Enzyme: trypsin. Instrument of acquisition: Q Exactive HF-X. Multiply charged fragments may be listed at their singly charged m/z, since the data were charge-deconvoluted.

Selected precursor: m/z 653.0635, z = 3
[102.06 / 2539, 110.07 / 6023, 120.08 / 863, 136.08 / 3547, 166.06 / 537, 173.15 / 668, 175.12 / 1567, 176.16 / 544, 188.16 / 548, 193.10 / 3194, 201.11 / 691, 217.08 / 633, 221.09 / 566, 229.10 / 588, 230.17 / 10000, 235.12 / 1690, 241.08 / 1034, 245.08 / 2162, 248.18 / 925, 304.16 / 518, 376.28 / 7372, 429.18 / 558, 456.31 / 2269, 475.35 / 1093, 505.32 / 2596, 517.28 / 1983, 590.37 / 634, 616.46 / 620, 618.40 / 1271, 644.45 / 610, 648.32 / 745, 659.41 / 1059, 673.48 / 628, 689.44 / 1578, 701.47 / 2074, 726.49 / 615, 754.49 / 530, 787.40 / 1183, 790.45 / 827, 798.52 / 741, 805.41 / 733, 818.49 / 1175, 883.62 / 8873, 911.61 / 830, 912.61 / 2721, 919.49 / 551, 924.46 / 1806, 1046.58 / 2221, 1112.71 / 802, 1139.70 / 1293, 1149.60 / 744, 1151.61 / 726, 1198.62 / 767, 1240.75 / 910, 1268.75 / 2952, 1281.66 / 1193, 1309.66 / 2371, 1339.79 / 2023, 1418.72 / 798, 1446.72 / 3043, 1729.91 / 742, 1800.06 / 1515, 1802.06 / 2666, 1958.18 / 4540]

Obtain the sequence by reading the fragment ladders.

The precursor sits at m/z 653.0635 with charge 3+, so the neutral mass is 1956.169 Da.

y ladder, read from the C-terminal end, beginning with water plus a proton (19.018):
y1 376.28: +357.26 = K(+229.16)
y2 505.32: +129.04 = E
y3 618.40: +113.08 = L/I
y4 689.44: +71.04 = A
y5 818.49: +129.05 = E
y7 1046.58: +228.09 = a gap that may be M + P, or N + N (this step gives no order)
Going from the last y ion to the whole peptide (MH+): 910.60 = a gap that this step does not resolve

b series from the N-terminal end, starting value H+ (1.007):
b2 644.45: +643.44 = a gap that may be G + K(+229.16), after taking off the terminal +229.16 (this step gives no order)
b3 701.47: +57.02 = G
b4 798.52: +97.05 = P
b5 911.61: +113.09 = L/I
b7 1139.70: +228.09 = a gap that may be M + P, or N + N (this step gives no order)
b8 1268.75: +129.05 = E
b9 1339.79: +71.04 = A
The gap from the last b ion to the whole peptide (MH+, less water) is 599.38, which corresponds to a gap that this step does not resolve

Sequence with mass gaps: [643.44 Da]GPL[228.09 Da]EALEK[TMT6plex]. L is written for L/I.

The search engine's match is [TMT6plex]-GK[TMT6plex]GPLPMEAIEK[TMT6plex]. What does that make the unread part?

643.44 Da is [TMT6plex]-GK[TMT6plex], whose residues add up to 643.442.
228.09 Da is PM, whose residues add up to 228.093.
Calculated mass 1956.169 Da; observed 1956.169 Da.

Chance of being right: 99%
Ion assignments: imm E 102.06, intact tag 230.17, y1 376.28, internal-PMEA 429.18, b5(2+) 456.31, y2 505.32, a2 616.46, y3 618.40, b2 644.45, a3 673.48, y4 689.44, b3 701.47, b4 798.52, y5 818.49, a5 883.62, b5 911.61, y7 1046.58, b7 1139.70, a8 1240.75, b8 1268.75, b9 1339.79